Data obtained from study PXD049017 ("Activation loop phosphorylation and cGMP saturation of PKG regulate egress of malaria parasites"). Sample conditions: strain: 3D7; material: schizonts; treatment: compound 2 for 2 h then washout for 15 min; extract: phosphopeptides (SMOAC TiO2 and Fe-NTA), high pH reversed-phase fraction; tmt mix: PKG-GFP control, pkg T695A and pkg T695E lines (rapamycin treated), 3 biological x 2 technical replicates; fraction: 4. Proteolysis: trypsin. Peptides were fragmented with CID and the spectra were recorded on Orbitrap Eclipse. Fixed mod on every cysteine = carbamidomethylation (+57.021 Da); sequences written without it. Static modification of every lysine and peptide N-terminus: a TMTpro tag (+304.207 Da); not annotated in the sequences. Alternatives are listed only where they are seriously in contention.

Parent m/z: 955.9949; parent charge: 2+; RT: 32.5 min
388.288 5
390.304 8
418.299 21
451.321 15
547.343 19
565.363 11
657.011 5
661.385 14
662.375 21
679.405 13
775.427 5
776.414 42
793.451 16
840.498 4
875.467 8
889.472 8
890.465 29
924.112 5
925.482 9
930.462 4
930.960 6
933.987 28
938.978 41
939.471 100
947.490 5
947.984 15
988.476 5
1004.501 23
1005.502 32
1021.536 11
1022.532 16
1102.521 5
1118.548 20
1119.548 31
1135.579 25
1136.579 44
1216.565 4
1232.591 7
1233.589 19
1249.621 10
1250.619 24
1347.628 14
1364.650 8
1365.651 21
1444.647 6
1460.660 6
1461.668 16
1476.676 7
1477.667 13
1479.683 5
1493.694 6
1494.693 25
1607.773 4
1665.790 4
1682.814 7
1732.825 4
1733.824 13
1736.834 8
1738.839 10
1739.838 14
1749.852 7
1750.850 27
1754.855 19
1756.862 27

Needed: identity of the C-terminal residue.
K, that is, lysine.

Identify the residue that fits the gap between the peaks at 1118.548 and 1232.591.
With a residue mass of 114.043, asparagine (N) matches the gap of 114.043.

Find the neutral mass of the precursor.
With 1.00728 as the proton mass, (m/z − 1.00728) × 2 = 1909.975 Da.

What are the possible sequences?
ENINDNNNNNK (probable, 90%); or EINNDNNNNNK (unlikely, 5%)
These differ by one swap of neighbours.

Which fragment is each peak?
451.32 [y1]; 565.36 [y2]; 661.39 [b3]; 662.38 [y3-NH3]; 679.41 [y3]; 775.43 [b4]; 776.41 [y4-NH3]; 793.45 [y4]; 890.47 [b5]; 947.49 [precursor-NH3++]; 1004.50 [b6]; 1021.54 [y6]; 1118.55 [b7]; 1119.55 [y7-NH3]; 1136.58 [y7]; 1232.59 [b8]; 1233.59 [y8-NH3]; 1250.62 [y8]; 1460.66 [b10]

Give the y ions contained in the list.
y1, y2, y3, y4, y6, y7 and y8.